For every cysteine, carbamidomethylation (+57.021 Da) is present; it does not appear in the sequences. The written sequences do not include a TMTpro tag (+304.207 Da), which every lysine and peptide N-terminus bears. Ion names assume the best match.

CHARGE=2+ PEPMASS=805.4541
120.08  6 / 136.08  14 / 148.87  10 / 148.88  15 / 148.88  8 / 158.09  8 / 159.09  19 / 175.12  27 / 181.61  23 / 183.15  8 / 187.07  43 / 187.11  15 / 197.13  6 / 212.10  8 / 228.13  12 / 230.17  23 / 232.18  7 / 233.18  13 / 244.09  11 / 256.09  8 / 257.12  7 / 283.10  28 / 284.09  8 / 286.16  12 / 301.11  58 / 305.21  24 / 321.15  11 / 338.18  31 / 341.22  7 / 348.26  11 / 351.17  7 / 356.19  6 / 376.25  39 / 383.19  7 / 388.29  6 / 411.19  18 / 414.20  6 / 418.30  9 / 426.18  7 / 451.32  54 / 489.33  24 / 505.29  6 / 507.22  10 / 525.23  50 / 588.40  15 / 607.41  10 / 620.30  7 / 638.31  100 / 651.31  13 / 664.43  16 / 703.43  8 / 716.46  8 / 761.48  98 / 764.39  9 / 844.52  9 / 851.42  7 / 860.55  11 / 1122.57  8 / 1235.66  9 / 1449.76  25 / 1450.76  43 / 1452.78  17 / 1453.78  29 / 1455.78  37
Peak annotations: 175.12 y1 +R | 338.18 y2 +Y | 376.25 b1 +A | 489.33 b2 +I | 588.40 b3 +V | 716.46 b4 +Q | 844.52 b5 +Q | 158.09 y1-NH3 | 321.15 y2-NH3 | 348.26 a1 | 136.08 imm Y | 159.09 imm W | 305.21 whole tag
Best candidate: AIVQQWLEYR, probability 0.99
Modified residues: only the fixed ones; Formula: C69[13C]7H117N17[15N]2O19; Theoretical neutral mass: 1608.8949 Da; Explained intensity: 20%; Cleavages seen: 7 of 9; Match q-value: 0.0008; Taxon: Homo sapiens; Observed mass: 1608.894 Da; Stretches of unproven order: W6-E8

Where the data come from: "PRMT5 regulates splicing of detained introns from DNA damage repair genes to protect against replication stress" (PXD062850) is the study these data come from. The biological source of the sample is Homo sapiens. Sample conditions: material: Merkel cell carcinoma cells. Cleavage enzyme: trypsin. Fragmentation: HCD; instrument: Orbitrap Eclipse.